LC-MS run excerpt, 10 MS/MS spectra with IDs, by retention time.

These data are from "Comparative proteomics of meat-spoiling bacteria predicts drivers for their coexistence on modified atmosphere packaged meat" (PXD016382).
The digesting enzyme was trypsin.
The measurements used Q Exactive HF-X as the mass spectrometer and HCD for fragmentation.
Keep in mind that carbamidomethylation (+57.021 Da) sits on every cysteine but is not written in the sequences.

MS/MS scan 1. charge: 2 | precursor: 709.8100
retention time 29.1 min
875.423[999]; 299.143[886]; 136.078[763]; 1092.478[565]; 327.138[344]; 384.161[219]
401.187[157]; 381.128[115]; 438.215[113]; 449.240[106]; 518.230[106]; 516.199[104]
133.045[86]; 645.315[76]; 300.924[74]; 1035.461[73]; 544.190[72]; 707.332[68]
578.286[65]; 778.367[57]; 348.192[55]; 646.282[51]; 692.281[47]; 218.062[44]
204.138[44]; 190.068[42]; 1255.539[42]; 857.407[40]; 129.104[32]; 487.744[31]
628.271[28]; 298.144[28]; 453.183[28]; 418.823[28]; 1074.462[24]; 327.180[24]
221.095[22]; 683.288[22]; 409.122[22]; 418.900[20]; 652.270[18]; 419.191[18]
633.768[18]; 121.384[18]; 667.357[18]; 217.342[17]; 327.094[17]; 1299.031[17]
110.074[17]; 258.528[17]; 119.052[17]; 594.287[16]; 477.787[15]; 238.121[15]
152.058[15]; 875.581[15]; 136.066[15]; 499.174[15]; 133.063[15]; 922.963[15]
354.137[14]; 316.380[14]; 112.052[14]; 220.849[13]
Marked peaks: {"y2 +GK": 204.138, "y4 +GS": 348.192, "y5 +T": 449.240, "y6 +E": 578.286, "y7 +E": 707.332, "y8 +A": 778.367, "y9 +P": 875.423, "y9++": 438.215, "y10 +C": 1035.461, "y10++": 518.230, "y11 +G": 1092.478, "y12 +Y": 1255.539, "y12++": 628.271, "b2 +YY": 327.138, "b3 +G": 384.161, "b4 +C": 544.190, "y1-H2O": 129.104, "y9-H2O": 857.407, "y11-H2O": 1074.462, "a2": 299.143, "a4": 516.199, "int GC-CO": 190.068, "int GC": 218.062, "int YG": 221.095, "int PAE": 298.144, "int YGC": 381.128, "immonium C(cam)": 133.045, "immonium Y": 136.078}
Putative peptide: YYGCPAEETGSGK
How sure: secure, 99%
Formula: C60H87N15O23S
Backbone bonds with an ion: 10 of 12
Order not shown by the fragments: G10-S11, G12-K13

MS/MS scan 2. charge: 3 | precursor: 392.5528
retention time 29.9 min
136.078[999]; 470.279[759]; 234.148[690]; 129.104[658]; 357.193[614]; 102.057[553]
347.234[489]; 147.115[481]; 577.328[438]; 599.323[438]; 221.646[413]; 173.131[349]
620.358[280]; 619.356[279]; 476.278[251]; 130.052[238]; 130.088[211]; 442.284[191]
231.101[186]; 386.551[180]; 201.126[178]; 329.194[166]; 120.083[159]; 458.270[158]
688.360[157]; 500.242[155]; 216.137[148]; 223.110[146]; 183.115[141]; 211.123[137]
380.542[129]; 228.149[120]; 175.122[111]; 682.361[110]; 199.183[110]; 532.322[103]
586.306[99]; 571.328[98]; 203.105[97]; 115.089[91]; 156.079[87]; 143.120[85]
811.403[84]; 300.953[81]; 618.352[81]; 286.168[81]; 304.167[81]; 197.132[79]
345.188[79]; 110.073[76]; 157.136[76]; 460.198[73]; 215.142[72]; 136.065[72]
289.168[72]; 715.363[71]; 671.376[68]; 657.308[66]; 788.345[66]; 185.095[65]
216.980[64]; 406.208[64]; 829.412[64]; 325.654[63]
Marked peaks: {"y1 +K": 147.115, "y2 +S": 234.148, "y3 +I": 347.234, "y4 +E": 476.278, "y5 +T": 577.328, "y5++": 289.168, "b2 +AR": 228.149, "b3 +E": 357.193, "b4 +L": 470.279, "b5 +E": 599.323, "b7 +TE": 829.412, "y1-H2O": 129.104, "y1-NH3": 130.088, "y2-H2O": 216.137, "y4-H2O": 458.270, "y6-H2O": 688.360, "b2-NH3": 211.123, "b6-H2O": 682.361, "b7-H2O": 811.403, "b7-H2O++": 406.208, "a3": 329.194, "a4": 442.284, "a5": 571.328, "parent-H2O+++": 386.551, "int IS-CO": 173.131, "int IS-H2O": 183.115, "int IS": 201.126, "int ET-CO": 203.105, "int ET": 231.101, "immonium E": 102.057}
Putative peptide: ARELETEISK
How sure: secure, 99%
Formula: C49H86N14O19
Backbone bonds with an ion: 8 of 9
Order not shown by the fragments: A1-R2

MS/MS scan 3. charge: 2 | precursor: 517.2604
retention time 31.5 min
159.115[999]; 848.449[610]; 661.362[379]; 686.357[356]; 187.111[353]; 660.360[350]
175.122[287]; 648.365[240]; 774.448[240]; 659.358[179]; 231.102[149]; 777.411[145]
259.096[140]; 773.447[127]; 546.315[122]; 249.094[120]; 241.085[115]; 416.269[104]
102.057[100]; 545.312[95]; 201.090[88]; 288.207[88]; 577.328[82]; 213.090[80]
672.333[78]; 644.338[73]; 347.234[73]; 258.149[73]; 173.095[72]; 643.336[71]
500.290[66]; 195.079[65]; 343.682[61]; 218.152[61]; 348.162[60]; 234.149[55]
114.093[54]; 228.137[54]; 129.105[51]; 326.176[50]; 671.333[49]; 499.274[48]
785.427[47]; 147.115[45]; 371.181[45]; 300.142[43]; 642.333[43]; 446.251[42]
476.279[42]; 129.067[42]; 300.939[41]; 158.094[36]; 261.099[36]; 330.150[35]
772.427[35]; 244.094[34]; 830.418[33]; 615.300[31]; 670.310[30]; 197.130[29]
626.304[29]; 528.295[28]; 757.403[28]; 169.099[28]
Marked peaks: {"y1 +R": 175.122, "y6": 686.357, "y6++": 343.682, "y7 +V": 785.427, "b2 +M(ox)T": 249.094, "b3 +V": 348.162, "y1-NH3": 158.094, "b3-H2O": 330.150, "immonium E": 102.057}
Putative peptide: M(ox)TVPEVADR
How sure: probable, 90%
Formula: C42H72N12O16S
Backbone bonds with an ion: 3 of 8
Order not shown by the fragments: M1-T2, P4-D8

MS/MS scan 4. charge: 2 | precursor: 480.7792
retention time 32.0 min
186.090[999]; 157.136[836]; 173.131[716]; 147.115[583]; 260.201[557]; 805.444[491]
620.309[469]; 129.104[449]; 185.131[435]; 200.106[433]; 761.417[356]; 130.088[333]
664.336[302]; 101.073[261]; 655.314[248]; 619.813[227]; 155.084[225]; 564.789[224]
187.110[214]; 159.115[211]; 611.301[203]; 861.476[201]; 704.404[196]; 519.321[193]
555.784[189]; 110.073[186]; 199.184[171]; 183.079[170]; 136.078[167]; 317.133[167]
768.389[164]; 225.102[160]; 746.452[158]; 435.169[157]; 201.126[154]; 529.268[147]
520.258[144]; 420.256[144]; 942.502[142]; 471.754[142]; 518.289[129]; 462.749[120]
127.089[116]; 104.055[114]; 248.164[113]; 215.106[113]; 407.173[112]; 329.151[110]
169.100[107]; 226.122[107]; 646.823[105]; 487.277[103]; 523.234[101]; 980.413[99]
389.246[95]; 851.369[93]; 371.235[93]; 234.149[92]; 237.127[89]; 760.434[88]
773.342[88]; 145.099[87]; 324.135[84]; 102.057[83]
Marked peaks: {"y1 +K": 147.115, "y2 +T": 248.164, "y4 +AT": 420.256, "y5 +V": 519.321, "y7 +NL": 746.452, "y8 +D": 861.476, "b2 +VD": 215.106, "b3 +N": 329.151, "y1-H2O": 129.104, "y1-NH3": 130.088, "a2": 187.110}
Putative peptide: VDNLVATTK
How sure: probable, 90%
Formula: C41H73N11O15
Backbone bonds with an ion: 7 of 8
Order not shown by the fragments: A6-T7

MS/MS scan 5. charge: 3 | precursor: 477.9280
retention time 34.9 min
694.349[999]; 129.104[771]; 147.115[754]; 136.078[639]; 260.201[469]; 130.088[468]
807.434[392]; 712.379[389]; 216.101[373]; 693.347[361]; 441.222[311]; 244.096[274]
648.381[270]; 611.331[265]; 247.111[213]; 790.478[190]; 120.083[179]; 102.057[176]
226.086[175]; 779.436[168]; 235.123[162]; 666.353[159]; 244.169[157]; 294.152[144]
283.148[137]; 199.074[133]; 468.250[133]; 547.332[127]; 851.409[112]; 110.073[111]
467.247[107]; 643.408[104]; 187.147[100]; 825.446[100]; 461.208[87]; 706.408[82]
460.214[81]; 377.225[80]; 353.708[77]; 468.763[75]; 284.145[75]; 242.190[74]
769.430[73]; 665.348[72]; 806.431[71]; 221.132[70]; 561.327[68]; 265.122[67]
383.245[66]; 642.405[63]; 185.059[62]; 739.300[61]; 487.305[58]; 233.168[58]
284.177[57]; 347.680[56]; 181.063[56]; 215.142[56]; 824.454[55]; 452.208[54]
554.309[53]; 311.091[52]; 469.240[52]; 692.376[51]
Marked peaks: {"y1 +K": 147.115, "y2 +H": 284.177, "y3 +V": 383.245, "y7": 769.430, "y1-NH3": 130.088, "y10-H2O++": 561.327, "b8-NH3++": 460.214, "a1": 102.057, "a2": 265.122, "immonium H": 110.073, "immonium Y": 136.078}
Putative peptide: EYELKGDTLVHK
How sure: probable, 90%
Formula: C64H102N16O21
Backbone bonds with an ion: 4 of 11
Order not shown by the fragments: E1-K5, G6-L9

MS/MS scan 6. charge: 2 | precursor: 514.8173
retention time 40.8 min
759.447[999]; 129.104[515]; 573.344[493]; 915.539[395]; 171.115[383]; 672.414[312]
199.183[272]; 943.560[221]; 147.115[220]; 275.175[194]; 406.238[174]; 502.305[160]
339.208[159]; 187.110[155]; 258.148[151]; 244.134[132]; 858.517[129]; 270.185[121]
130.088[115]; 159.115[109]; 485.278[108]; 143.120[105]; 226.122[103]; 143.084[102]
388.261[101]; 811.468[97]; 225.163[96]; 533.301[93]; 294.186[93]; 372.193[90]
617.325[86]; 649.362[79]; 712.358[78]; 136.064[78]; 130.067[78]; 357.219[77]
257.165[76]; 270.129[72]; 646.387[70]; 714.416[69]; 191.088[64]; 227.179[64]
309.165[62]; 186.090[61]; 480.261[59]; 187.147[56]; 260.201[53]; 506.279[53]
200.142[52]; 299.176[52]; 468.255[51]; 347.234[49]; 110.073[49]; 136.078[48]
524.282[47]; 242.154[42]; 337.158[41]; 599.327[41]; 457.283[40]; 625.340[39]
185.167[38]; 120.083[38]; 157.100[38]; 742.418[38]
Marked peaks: {"y1 +K": 147.115, "y2 +Q": 275.175, "y3 +I": 388.261, "y4 +N": 502.305, "y5 +A": 573.344, "y6 +V": 672.414, "y7 +S": 759.447, "y8 +V": 858.517, "y9 +G": 915.539, "b2 +LG": 171.115, "b3 +V": 270.185, "b4 +S": 357.219, "y1-H2O": 129.104, "y1-NH3": 130.088, "y2-H2O": 257.165, "y2-NH3": 258.148, "y4-NH3": 485.278, "y7-NH3": 742.418, "b4-H2O": 339.208, "a2": 143.120, "int GV": 157.100, "int VS-CO": 159.115, "int AN": 186.090, "int VS": 187.110, "int GVS-H2O": 226.122, "int IQ": 242.154, "int GVS": 244.134, "int ANI": 299.176, "int SVAN": 372.193}
Putative peptide: LGVSVANIQK
How sure: secure, 99%
Formula: C45H81N13O14
Backbone bonds with an ion: 9 of 9
Order not shown by the fragments: none

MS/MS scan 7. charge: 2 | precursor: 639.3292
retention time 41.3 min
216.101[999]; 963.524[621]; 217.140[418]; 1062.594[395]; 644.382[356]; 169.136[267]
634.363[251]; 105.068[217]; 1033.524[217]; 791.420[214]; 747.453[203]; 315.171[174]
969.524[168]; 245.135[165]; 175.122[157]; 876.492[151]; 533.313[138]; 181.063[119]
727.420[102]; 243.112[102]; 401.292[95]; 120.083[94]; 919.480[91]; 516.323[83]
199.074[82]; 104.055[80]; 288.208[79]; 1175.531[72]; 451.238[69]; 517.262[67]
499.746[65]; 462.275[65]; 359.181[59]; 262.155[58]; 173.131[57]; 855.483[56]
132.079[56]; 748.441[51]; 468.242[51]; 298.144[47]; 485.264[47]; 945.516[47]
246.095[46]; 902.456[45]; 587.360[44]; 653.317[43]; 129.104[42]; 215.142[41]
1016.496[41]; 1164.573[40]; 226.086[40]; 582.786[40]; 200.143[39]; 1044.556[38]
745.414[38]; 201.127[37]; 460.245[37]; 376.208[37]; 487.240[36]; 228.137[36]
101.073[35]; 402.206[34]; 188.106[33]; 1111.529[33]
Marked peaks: {"y1 +R": 175.122, "y2 +L": 288.208, "y3 +I": 401.292, "y4 +D": 516.323, "y5 +A": 587.360, "y6 +G": 644.382, "y7 +M(ox)": 791.420, "y8 +Q": 919.480, "y8++": 460.245, "y9 +N": 1033.524, "y9++": 517.262, "y10 +M": 1164.573, "y10++": 582.786, "b2 +IM": 245.135, "b3 +N": 359.181, "b4 +Q": 487.240, "y7-CH4SO": 727.420, "y8-CH4SO": 855.483, "y8-NH3": 902.456, "y8-H2O++": 451.238, "y9-CH4SO": 969.524, "y9-NH3": 1016.496, "y9-CH4SO++": 485.264, "a2": 217.140, "immonium Q": 101.073, "immonium M": 104.055}
Putative peptide: IMNQM(ox)GADILR
How sure: secure, 99%
Formula: C52H92N16O17S2
Backbone bonds with an ion: 10 of 10
Order not shown by the fragments: none

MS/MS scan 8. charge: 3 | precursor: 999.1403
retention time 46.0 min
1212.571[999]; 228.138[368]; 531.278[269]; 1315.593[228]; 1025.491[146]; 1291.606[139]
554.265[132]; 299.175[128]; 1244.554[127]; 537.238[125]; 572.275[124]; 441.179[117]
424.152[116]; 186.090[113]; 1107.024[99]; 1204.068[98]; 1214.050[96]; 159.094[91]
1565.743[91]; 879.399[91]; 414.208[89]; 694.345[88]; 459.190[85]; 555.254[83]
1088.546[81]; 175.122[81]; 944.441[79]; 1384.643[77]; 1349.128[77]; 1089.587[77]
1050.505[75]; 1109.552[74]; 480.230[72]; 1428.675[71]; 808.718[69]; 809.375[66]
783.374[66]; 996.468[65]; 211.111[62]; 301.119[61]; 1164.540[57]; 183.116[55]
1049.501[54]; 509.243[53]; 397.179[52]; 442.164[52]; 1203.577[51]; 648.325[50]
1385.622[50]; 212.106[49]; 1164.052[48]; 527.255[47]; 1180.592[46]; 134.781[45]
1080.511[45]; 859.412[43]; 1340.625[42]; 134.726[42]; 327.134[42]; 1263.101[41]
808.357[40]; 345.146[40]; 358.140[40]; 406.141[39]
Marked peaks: {"y1 +R": 175.122, "y4 +PVC": 531.278, "y5 +Y": 694.345, "y7 +SY": 944.441, "y10 +GNE": 1244.554, "y11 +A": 1315.593, "y12 +I": 1428.675, "y13 +H": 1565.743, "y18++": 1025.491, "y19++ +Y": 1107.024, "y20++ +N": 1164.052, "y21++ +P": 1212.571, "y22++ +T": 1263.101, "y23++ +G": 1291.606, "y24++ +D": 1349.128, "y25++ +A": 1384.643, "b2 +IN": 228.138, "b3 +A": 299.175, "b4 +D": 414.208, "b6 +GT": 572.275, "b8 +PN": 783.374, "y21-H2O++": 1203.577, "y21-NH3++": 1204.068, "y24-NH3++": 1340.625, "b2-NH3": 211.111, "b4-NH3": 397.179, "b6-H2O": 554.265, "b6-NH3": 555.254, "int NA": 186.090, "int PN": 212.106, "int NAD": 301.119, "int ADGT": 345.146, "int NADG": 358.140}
Putative peptide: INADGTPNYGGEQIHIAGNESYYPVCR
How sure: secure, 99%
Formula: C129H191N37O44S
Backbone bonds with an ion: 16 of 26
Order not shown by the fragments: I1-N2, G10-I14, G18-E20, S21-Y22, P24-C26

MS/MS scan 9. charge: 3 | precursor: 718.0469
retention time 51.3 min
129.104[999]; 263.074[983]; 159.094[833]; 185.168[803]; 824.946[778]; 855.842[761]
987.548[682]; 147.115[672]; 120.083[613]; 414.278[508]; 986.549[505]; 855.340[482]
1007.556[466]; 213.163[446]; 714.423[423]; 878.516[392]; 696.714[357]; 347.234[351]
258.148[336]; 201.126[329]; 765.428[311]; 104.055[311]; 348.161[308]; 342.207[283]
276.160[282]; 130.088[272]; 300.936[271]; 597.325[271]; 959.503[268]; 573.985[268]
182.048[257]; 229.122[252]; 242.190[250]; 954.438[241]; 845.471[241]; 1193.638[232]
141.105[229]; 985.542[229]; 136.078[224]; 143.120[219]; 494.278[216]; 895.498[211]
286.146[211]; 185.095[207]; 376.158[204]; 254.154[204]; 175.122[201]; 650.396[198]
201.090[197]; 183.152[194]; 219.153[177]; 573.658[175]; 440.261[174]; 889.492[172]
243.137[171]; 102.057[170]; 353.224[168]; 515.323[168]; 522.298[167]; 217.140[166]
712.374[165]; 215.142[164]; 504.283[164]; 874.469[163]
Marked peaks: {"y1 +K": 147.115, "y2 +E": 276.160, "y4 +FV": 522.298, "y5 +K": 650.396, "y6 +D": 765.428, "y7 +I": 878.516, "y8 +E": 1007.556, "y8++": 504.283, "y9 +W": 1193.638, "y9++": 597.325, "y14++": 824.946, "b2 +DM(ox)": 263.074, "b3 +I": 376.158, "b9": 959.503, "y1-H2O": 129.104, "y1-NH3": 130.088, "y2-H2O": 258.148, "b4-CH4SO": 440.261, "b9-CH4SO": 895.498, "a3": 348.161, "parent-CH4SO+++": 696.714, "parent-NH3+++": 712.374, "int PGV": 254.154, "immonium E": 102.057, "immonium M": 104.055, "immonium F": 120.083, "immonium W": 159.094}
Putative peptide: DM(ox)IKPGVTTWEIDKFVEK
How sure: secure, 99%
Formula: C98H154N22O30S
Backbone bonds with an ion: 11 of 17
Order not shown by the fragments: D1-M2, P5-T9, F15-V16
Further peaks fit a co-eluting peptide: APFGGGVHTPEM(ox)HADSLEGLMAQTPGLK (4+), giving y4 414.278, y5 515.323, y7 714.423, y8 845.471

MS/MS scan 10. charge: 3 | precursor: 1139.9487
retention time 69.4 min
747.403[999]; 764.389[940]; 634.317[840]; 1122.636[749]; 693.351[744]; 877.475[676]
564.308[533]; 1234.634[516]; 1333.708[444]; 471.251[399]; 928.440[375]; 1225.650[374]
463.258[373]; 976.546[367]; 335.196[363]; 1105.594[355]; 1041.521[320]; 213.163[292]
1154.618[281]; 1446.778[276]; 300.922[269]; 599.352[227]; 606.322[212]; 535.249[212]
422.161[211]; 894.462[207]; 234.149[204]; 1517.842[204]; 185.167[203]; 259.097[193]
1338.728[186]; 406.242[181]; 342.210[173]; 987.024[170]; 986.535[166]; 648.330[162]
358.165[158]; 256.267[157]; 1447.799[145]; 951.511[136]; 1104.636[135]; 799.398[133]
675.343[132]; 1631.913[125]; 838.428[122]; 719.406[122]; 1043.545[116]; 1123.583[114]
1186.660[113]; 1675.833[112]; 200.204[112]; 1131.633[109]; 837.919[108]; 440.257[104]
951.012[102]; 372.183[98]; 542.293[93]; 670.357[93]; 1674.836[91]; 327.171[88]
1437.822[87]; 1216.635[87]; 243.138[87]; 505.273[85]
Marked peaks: {"y2 +SK": 234.149, "y3 +T": 335.196, "y5 +GA": 463.258, "y6 +T": 564.308, "y7 +E": 693.351, "y8 +A": 764.389, "y9 +I": 877.475, "y10 +V": 976.546, "y11 +E": 1105.594, "y12 +E": 1234.634, "y13 +V": 1333.708, "y14 +I": 1446.778, "b2 +VI": 213.163, "b3 +E": 342.210, "b4 +E": 471.251, "b5 +Y": 634.317, "b6 +L": 747.403, "b10": 1186.660, "b14": 1674.836, "y7-H2O": 675.343, "a2": 185.167, "a5": 606.322, "a6": 719.406, "int IE": 243.138, "int EE": 259.097, "int PTQ": 327.171, "int VEE": 358.165, "int IEE": 372.183, "int EEY": 422.161, "int LPTQ": 440.257, "int IEEY": 535.249, "b14 isotope": 1675.833}
Putative peptide: VIEEYLPTQLTEEEILAIVEEVIAETGATSK
How sure: secure, 99%
Formula: C152H249N33O55
Backbone bonds with an ion: 19 of 30
Order not shown by the fragments: V1-I2, P7-L10, T11-E14, I15-A17, G27-A28, S30-K31